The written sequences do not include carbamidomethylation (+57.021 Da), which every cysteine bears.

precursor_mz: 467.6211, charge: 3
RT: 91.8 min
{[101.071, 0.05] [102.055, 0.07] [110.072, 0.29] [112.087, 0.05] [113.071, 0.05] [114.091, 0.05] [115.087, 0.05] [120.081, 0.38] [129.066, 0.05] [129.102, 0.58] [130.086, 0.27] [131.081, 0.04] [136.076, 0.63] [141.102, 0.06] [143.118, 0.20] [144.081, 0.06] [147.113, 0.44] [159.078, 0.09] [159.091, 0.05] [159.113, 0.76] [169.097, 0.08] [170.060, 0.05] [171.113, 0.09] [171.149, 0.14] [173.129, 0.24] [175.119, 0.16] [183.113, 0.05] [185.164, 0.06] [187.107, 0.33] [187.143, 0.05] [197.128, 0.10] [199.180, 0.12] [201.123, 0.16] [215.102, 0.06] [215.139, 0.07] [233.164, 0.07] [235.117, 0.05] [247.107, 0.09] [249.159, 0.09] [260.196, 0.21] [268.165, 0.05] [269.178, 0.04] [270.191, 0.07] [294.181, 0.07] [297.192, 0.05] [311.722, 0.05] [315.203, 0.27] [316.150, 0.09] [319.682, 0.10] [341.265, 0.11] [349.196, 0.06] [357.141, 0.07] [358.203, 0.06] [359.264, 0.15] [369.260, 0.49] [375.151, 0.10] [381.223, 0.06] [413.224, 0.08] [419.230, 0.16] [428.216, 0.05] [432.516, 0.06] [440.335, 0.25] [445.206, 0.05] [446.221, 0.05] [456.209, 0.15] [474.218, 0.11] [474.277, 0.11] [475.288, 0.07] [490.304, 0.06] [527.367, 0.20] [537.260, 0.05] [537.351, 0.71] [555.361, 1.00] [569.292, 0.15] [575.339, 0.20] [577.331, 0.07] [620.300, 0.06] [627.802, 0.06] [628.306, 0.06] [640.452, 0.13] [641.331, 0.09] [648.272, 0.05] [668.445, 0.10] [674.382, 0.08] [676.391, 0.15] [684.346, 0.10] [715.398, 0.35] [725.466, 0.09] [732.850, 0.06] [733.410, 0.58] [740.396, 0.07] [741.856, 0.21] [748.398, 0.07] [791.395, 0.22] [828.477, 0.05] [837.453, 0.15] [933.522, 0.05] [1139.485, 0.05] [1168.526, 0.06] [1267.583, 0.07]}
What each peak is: y1 (147.113) | y2 (260.196) | y3 (359.264) | y5 (575.339) | y6 (676.391) | y7 (733.410) | y9 (933.522) | b2 (270.191) | b3 (369.260) | b5 (555.361) | b6 (668.445) | b7 (725.466) | y1-H2O (129.102) | y1-NH3 (130.086) | y7-H2O (715.398) | y7-H2O²⁺ (358.203) | y8-H2O (828.477) | b5-H2O (537.351) | b5-H2O²⁺ (269.178) | a3 (341.265) | a5 (527.367) | a6 (640.452) | int. TDV (316.150) | int. GTTD (375.151) | Imm-R-NH3 (112.087)
Possible sequences:
1. RLVVSLGTTDVLK, probability 99%
Modifications: none
Molecular formula: C62H113N17O19
Error: +1.1 ppm
Share of listed intensity explained: 42%
Bonds covered: 10 of 12
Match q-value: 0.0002
From protein: Cytochrome P450 20A1 (Cyp20a1, Q8BKE6)
Location: 76-88
Organism: Mus musculus
Neutral mass: 1399.841 Da

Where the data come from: This sample is of Mus musculus origin. Recorded for this sample: genotype: wild type; material: bladder; extract: integral membrane fraction (carbonate-extracted); time: adult. Protease: trypsin.